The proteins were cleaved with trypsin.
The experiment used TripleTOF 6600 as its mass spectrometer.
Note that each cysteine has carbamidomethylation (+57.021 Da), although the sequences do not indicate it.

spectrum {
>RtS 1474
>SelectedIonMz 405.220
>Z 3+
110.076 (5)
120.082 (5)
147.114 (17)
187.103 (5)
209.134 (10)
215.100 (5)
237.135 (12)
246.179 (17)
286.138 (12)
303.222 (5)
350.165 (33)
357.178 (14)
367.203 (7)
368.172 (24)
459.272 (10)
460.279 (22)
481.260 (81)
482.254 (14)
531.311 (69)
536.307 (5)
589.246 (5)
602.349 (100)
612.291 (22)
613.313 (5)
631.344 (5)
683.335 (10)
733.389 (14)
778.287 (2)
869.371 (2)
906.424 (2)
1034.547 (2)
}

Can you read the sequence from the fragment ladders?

The precursor ion at m/z 405.220 carries charge 3+, so its neutral mass is 1212.638 Da.

In the y series, reading runs from the C-terminus and begins at water plus a proton (19.018):
y1 147.114: +128.096 = K
y2 246.179: +99.065 = V
y4 460.279: +214.100 = a gap (could be D + V, in either order)
y5 531.311: +71.032 = A
y6 602.349: +71.038 = A
y7 733.389: +131.040 = M
Last y ion to whole peptide (MH+): 480.26 = a stretch of undetermined residues

From a start of one proton (1.007), the b ions read from the N-terminal end:
b2 237.135: +236.128 = a gap (could be H + V, in either order)
b3 368.172: +131.037 = M
b4 481.260: +113.088 = L/I
b5 612.291: +131.031 = M
b6 683.335: +71.044 = A

Putting the steps together: {236.128}MLMAA{214.100}VK. This is not a full sequence. L stands for leucine or isoleucine, which have the same mass.

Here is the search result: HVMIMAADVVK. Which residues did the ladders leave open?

236.128 = HV (calculated 236.127)
214.100 = DV (calculated 214.095)
The whole peptide comes to 1212.636 Da, against 1212.638 measured.

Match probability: 0.99
Fragment ions: [(147.114, "y1"), (215.100, "int. DV"), (237.135, "b2"), (246.179, "y2"), (286.138, "int. ADV"), (350.165, "b3-H2O"), (357.178, "int. AADV"), (367.203, "y7²⁺"), (368.172, "b3"), (460.279, "y4"), (481.260, "b4"), (531.311, "y5"), (602.349, "y6"), (612.291, "b5"), (683.335, "b6"), (733.389, "y7")]